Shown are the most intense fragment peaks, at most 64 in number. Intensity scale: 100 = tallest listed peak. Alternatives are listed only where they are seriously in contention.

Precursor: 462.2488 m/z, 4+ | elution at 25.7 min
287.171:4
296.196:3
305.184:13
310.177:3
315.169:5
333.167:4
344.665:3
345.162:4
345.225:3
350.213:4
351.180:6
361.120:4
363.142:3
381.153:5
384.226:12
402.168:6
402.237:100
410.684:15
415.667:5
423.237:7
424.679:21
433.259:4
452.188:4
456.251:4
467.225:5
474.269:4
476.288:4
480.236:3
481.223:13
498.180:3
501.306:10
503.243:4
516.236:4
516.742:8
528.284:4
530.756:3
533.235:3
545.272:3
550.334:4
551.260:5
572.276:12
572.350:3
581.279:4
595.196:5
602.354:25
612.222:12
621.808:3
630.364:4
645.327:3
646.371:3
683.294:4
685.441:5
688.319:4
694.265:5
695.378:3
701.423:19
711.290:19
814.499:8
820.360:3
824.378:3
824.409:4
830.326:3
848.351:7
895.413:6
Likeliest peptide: ALC[Carbamidomethyl]AEHNVHLVTVPSAK [almost certain, 99%]
Mods: carbamidomethylation on C3
Error: +5.1 ppm
Cleavages seen: 8 of 16
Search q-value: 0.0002
Protein's organism: Hordeum vulgare
Neutral mass: 1844.966 Da
Stretches of unproven order: A1-C3, A4-V8, S15-K17
Identified fragments:
y3-18	287.171
y3	305.184
b3	345.162
int. HNV	351.180
int. C[Carbamidomethyl]AE	361.120
int. EHN-18	363.142
int. EHN	381.153
y4-18	384.226
y4	402.237
int. AEHN	452.188
y9^2+	476.288
int. C[Carbamidomethyl]AEH	498.180
y5	501.306
b9^2+	516.742
y6	602.354
y7	701.423
b8	895.413

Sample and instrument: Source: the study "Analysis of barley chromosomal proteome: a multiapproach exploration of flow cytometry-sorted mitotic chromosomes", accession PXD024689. Source organism: Hordeum vulgare. The sample: strain: Morex. Proteolysis: trypsin. What were the spectra measured on? maXis.